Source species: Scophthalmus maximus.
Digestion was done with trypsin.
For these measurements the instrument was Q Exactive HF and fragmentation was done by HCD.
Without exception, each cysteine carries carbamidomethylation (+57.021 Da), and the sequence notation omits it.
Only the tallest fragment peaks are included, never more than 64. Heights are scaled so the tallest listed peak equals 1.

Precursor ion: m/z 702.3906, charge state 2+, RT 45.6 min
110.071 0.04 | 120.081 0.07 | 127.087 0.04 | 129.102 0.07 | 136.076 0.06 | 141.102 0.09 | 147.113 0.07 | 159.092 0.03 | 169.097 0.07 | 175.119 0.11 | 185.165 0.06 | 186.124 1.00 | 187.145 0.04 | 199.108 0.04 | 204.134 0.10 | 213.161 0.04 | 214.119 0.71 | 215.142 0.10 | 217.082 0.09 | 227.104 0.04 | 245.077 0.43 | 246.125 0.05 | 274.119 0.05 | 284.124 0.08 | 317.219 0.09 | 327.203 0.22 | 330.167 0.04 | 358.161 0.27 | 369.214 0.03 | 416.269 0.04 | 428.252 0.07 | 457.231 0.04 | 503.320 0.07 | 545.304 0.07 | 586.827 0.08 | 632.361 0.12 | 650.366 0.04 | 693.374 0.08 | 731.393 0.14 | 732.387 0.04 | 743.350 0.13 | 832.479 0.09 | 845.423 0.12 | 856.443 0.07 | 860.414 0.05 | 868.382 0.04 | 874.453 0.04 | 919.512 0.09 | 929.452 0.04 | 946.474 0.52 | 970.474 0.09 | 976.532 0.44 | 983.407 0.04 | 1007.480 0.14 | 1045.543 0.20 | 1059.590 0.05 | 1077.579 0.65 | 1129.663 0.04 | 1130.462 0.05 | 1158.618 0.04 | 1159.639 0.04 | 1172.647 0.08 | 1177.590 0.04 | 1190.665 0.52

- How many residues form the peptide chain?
  14 residues long.

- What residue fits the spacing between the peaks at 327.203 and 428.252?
  Subtraction gives 101.049, which matches the residue mass of threonine (T) (101.048).

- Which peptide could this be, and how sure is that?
  NVLTGSTVESVLGK
Reliability: 99%

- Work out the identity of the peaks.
  129.102 (y1-H2O); 147.113 (y1); 185.165 (int. VL-CO); 186.124 (a2); 204.134 (y2); 213.161 (int. VL); 214.119 (b2); 217.082 (int. ES); 317.219 (y3); 327.203 (b3); 330.167 (int. TVE); 428.252 (b4); 503.320 (y5); 586.827 (y12-H2O²⁺); 632.361 (y6); 832.479 (y8); 919.512 (y9); 976.532 (y10); 1077.579 (y11); 1172.647 (y12-H2O); 1190.665 (y12)
Likely co-fragmented peptide: DELVTNWEQIR/2 at m/z 701.85, with 175.119 (y1); 245.077 (b2); 358.161 (b3); 457.231 (b4); 545.304 (y4); 845.423 (y6); 946.474 (y7); 1045.543 (y8)